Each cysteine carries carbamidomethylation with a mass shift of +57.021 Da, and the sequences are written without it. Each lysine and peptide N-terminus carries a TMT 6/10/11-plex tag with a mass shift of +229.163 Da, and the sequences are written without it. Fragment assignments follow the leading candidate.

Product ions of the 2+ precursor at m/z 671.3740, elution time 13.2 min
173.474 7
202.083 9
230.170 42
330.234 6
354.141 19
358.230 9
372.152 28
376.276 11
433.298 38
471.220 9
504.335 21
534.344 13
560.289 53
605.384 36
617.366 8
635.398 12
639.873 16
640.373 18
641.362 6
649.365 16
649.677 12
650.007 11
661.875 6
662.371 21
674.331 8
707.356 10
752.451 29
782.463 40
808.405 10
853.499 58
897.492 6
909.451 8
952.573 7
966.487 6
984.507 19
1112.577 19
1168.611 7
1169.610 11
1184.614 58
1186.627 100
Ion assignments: y1 = 376.276; y2 = 433.298; y3 = 534.344; y4 = 635.398; y5 = 782.463; y6 = 897.492; b2 = 358.230; b4 = 560.289; b5 = 707.356; b6 = 808.405; b7 = 909.451; b8 = 966.487; a2 = 330.234; p-18^2 = 662.371; intact tag = 230.170
Putative peptide: GASDFTTGK (prob. 0.99)
Modifications: only the fixed ones | Explained intensity: 35% | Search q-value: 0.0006

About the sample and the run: The origin of the sample is Chlamydomonas reinhardtii. Sample conditions: material: extracellular vesicles from culture medium. Proteins were proteolysed with trypsin. Acquired on Orbitrap Fusion with HCD.